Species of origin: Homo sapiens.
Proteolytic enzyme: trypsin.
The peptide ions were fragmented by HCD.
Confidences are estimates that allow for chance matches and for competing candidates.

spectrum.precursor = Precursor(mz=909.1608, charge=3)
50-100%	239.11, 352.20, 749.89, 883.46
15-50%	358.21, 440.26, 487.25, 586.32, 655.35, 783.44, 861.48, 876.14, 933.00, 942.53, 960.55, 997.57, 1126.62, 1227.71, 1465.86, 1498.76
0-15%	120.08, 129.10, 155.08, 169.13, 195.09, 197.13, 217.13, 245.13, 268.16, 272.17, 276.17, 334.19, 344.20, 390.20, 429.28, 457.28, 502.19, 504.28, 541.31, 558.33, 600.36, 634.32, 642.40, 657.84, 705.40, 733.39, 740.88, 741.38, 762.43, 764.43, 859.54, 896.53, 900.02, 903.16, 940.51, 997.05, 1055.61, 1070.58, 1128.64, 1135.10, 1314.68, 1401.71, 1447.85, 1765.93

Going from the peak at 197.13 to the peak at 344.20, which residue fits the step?
The observed gap, 147.07, agrees with the residue mass of phenylalanine (F), 147.07.

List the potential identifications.
VPFLEFKVPGIPSGMETLKNTPAPR, probability 99%

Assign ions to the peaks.
| m/z | ion |
|---|---|
| 749.89 | y14++ |
| 883.46 | y17++ |
| 1498.76 | y14 |
| 960.55 | b8 |
| 655.35 | y6 |
| 861.48 | b7 |
| 783.44 | y7 |
| 1227.71 | b11 |
| 933.00 | y18++ |
| 586.32 | b5 |
| 440.26 | y4 |
| 876.14 | y24+++ |
| 487.25 | internal-PFLE |
| 1126.62 | y10 |
| 358.21 | internal-PFL |
| 344.20 | b3 |
| 541.31 | y5 |
| 197.13 | b2 |
| 245.13 | internal-PF |
| 733.39 | b6 |
| 896.53 | y8 |
| 997.05 | y19++ |
| 1070.58 | y20++ |
| 457.28 | b4 |
| 1765.93 | y17 |
| 268.16 | internal-PGI |
| 741.38 | y14-NH3++ |
| 155.08 | internal-PG |
| 169.13 | a2 |
| 740.88 | y14-H2O++ |
| 634.32 | internal-PFLEF |
| 1135.10 | y21++ |
| 1401.71 | y13 |
| 390.20 | internal-FLE |
| 903.16 | prec-H2O+++ |
| 657.84 | y12++ |
| 120.08 | immonium F |
| 1314.68 | y12 |
| 429.28 | a4 |
| 217.13 | internal-PF-CO |
| 502.19 | internal-PSGME |
| 504.28 | internal-EFKV |
| 276.17 | internal-FK |
| 558.33 | a5 |
| 272.17 | y2 |
| 705.40 | a6 |